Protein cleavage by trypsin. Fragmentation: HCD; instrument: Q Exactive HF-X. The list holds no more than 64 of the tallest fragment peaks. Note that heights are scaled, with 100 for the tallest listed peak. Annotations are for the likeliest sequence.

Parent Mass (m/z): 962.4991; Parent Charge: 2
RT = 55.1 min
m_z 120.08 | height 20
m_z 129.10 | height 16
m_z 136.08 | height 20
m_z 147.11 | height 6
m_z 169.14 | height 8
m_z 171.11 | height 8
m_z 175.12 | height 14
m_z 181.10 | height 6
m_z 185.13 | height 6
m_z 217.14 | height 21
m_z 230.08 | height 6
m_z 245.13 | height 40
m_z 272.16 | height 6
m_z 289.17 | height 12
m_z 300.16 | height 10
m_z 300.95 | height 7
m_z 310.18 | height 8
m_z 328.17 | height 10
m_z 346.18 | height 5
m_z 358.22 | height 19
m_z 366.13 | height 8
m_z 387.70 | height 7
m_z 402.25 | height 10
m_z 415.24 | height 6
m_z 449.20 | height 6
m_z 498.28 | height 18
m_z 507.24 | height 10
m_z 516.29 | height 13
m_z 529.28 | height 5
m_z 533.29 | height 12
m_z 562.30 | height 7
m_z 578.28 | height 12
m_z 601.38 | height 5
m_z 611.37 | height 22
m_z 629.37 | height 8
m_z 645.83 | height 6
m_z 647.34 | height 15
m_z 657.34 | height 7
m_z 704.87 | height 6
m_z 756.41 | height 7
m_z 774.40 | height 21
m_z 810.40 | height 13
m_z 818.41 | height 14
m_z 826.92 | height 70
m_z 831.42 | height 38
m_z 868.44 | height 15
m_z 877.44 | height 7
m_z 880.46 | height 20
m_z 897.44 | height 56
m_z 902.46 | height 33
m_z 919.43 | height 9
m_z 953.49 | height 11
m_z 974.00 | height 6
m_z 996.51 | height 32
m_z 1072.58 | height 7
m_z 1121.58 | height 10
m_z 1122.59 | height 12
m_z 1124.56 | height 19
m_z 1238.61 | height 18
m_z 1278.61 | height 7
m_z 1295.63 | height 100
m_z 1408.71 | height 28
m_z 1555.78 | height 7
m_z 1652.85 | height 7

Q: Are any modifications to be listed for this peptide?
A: No, there is none to report.

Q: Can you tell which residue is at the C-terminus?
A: Arginine, R.

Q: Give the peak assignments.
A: 120.08 imm F, 136.08 imm Y, 171.11 b2, 175.12 y1, 217.14 internal PF-CO, 245.13 internal PF, 272.16 b3, 289.17 y2, 328.17 internal TPF-H2O, 346.18 internal TPF, 358.22 internal PFI, 402.25 y3, 415.24 internal PFIG, 498.28 b5-H2O, 516.29 b5, 529.28 internal PFIGN, 533.29 y4, 601.38 a6, 611.37 b6-H2O, 629.37 b6, 647.34 y5, 657.34 internal PFIGNQ, 704.87 y12²⁺, 810.40 y6, 818.41 y14-NH3²⁺, 826.92 y14²⁺, 868.44 y15-H2O²⁺, 877.44 y15²⁺, 897.44 y7, 996.51 y8, 1124.56 y9, 1238.61 y10, 1278.61 y11-NH3, 1295.63 y11, 1408.71 y12, 1555.78 y13, 1652.85 y14

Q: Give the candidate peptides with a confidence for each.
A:
  LGTPFIGNQVSYNMLNR (99%)

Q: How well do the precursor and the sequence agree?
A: Computed m/z 962.4909, giving +8.5 ppm error.

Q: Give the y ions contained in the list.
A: y1, y2, y3, y4, y5, y6, y7, y8, y9, y10, y11, y12, y13, y14 and y15.